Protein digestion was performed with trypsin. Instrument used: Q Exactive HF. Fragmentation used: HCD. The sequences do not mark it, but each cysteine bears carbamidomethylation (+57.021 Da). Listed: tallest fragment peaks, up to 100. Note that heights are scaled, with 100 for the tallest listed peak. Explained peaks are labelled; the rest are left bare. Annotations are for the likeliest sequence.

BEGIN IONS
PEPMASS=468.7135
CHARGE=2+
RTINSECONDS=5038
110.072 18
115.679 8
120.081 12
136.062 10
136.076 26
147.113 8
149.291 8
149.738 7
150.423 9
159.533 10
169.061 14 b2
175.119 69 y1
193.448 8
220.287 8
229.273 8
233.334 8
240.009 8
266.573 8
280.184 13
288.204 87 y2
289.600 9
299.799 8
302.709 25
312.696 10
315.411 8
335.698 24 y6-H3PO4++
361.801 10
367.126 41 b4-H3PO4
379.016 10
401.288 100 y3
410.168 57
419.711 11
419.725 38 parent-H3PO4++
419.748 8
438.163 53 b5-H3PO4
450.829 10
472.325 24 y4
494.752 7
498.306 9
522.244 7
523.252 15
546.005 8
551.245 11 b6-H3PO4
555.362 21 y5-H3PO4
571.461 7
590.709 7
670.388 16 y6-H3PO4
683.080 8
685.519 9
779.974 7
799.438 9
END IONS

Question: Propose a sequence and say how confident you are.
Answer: {"[Gln->pyro-Glu]-QGDT[Phospho]AILR": "99%"}